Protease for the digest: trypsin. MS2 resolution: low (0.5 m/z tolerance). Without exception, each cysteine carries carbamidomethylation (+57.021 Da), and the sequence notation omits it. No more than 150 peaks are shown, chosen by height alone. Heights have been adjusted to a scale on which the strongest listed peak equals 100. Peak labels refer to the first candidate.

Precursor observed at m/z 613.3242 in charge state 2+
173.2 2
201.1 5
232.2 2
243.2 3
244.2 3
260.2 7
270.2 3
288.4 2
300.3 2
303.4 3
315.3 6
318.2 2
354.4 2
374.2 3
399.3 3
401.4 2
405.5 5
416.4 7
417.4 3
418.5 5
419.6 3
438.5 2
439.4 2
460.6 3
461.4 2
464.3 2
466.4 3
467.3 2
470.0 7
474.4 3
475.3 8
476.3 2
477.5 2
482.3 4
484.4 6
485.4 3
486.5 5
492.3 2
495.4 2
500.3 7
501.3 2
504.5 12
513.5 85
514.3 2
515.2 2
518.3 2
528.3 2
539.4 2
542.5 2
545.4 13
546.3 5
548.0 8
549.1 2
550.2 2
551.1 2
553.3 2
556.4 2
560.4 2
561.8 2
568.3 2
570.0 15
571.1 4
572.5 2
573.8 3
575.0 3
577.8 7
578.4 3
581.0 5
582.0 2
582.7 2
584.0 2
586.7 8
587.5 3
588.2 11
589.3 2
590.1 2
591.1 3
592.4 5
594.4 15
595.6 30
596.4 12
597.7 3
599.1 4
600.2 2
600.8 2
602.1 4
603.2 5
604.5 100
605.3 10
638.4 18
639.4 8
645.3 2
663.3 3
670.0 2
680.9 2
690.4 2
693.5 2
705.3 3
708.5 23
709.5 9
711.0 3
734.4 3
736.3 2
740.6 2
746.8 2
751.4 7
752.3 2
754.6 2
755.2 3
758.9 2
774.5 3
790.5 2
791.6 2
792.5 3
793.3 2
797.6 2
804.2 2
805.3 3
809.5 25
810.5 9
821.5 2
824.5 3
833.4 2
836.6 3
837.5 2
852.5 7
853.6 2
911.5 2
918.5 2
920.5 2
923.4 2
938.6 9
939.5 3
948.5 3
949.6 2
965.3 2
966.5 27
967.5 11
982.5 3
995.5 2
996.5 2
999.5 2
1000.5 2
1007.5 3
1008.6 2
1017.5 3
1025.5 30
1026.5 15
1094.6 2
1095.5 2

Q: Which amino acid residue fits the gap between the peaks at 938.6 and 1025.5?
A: The gap comes to 86.9. The residue that fits is serine (S), residue mass 87.0.

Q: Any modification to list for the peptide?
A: No modification to report.

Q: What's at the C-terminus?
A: Arginine, R.

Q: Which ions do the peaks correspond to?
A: 303.4 y2 +KR; 416.4 y3 +L; 545.4 y4 +E; 708.5 y5 +Y; 809.5 y6 +T; 938.6 y7 +E; 1025.5 y8 +S; 513.5 y8(2+); 570.0 y9(2+) +L; 201.1 b2 +SL; 923.4 b8; 1007.5 y8-18; 504.5 y8-18(2+); 270.2 b3-18; 500.3 b5-18; 663.3 b6-18; 260.2 a3; 604.5 p-18(2+); 501.3 b5-18 M+1; 546.3 y4 M+1; 709.5 y5 M+1; 939.5 y7 M+1; 1026.5 y8 M+1

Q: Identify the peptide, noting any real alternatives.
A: SLSETYELKR
Posterior probability: 99%
Alternative assignments: n/a

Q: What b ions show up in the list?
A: b2 and b8.

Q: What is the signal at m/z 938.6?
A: m/z 938.6 is identified as y7, representing the last 7 residues (ETYELKR), charge 1+.